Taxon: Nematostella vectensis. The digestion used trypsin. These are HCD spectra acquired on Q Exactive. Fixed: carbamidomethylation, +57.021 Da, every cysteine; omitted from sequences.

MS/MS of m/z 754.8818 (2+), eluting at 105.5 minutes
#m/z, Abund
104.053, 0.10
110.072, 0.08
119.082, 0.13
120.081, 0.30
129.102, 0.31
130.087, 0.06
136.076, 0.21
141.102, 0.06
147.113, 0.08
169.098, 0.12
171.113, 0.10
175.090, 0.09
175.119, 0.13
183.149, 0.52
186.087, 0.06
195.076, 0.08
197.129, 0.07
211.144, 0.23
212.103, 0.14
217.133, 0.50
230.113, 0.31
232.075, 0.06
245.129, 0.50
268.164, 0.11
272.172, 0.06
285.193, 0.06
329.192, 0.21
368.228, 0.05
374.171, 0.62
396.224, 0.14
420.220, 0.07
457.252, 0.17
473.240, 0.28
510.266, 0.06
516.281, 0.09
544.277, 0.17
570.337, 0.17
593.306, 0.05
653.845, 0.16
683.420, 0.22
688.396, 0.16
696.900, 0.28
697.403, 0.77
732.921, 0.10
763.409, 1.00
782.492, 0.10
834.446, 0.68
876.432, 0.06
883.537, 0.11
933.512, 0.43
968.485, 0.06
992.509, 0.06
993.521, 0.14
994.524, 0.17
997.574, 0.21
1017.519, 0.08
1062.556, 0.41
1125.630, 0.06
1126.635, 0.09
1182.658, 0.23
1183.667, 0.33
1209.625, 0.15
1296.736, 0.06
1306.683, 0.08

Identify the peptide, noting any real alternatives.
#1 MAPFEVAPFVSSAR	firm, 99%

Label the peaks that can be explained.
104.053 = Imm-M, 120.081 = Imm-F, 175.090 = a2, 175.119 = y1, 268.164 = int(VAP), 374.171 = int(PFE), 420.220 = y4, 473.240 = int(PFEV), 544.277 = int(PFEVA), 653.845 = y12²⁺, 763.409 = y7, 834.446 = y8, 933.512 = y9, 1062.556 = y10, 1209.625 = y11, 1306.683 = y12

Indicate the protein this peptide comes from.
Uncharacterized protein (NEMVEDRAFT_v1g230812, A7SS28), residues 120 to 133.

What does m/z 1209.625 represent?
The identity of the m/z 1209.625 peak is y11: the last 11 residues (FEVAPFVSSAR), charge 1+.

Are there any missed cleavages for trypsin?
It has none.